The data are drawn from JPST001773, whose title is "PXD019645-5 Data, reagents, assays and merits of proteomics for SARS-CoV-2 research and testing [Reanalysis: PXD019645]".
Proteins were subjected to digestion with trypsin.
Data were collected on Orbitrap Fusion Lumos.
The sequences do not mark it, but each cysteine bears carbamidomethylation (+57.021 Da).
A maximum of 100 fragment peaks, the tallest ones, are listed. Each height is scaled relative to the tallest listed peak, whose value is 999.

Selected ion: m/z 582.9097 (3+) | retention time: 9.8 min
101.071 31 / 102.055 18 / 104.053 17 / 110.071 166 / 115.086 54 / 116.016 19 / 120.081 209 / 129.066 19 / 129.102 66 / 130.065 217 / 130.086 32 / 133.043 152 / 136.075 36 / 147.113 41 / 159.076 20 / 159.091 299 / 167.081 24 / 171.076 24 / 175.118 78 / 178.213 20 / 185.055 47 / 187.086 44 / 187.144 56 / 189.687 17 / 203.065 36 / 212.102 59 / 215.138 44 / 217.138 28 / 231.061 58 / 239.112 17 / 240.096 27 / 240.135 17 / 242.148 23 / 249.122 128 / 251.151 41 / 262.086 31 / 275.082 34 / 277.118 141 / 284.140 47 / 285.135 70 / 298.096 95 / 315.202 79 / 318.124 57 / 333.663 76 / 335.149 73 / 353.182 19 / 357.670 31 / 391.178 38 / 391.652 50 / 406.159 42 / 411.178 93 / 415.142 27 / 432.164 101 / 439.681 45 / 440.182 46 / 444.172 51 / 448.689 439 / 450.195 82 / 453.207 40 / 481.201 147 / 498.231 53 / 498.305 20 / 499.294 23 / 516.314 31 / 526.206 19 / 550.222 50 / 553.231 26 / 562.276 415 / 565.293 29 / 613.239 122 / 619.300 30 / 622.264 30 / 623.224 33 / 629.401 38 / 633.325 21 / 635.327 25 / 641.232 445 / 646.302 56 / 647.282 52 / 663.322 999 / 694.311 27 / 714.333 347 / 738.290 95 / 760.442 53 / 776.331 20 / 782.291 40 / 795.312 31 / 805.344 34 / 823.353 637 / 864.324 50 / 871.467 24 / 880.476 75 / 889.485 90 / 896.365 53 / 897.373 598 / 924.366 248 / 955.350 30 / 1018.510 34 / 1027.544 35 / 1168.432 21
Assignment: DDLHCPWCTLNCR
Reliability: confident, 99%
Formula: C71H107N23O23S3
Intensity explained: 53%
Cleavages seen: 9 of 12
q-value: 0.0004
Measured neutral mass: 1745.707 Da
Assignments: 110.071 -> imm(H); 133.043 -> imm(C(cam)); 159.091 -> imm(W); 175.118 -> y1; 187.144 -> int(TL-CO); 203.065 -> a2; 215.138 -> int(TL); 231.061 -> b2; 251.151 -> int(LH); 262.086 -> int(CT); 275.082 -> int(NC); 284.140 -> int(PW); 298.096 -> int(HC); 318.124 -> y2-NH3; 335.149 -> y2; 411.178 -> int(LHC); 432.164 -> y3-NH3; 444.172 -> int(CPW); 453.207 -> a4; 481.201 -> b4; 526.206 -> int(DLHC); 562.276 -> y4; 613.239 -> a5; 623.224 -> b5-H2O; 641.232 -> b5; 646.302 -> y5-NH3; 663.322 -> y5; 738.290 -> b6; 805.344 -> y6-H2O; 823.353 -> y6; 896.365 -> a7; 924.366 -> b7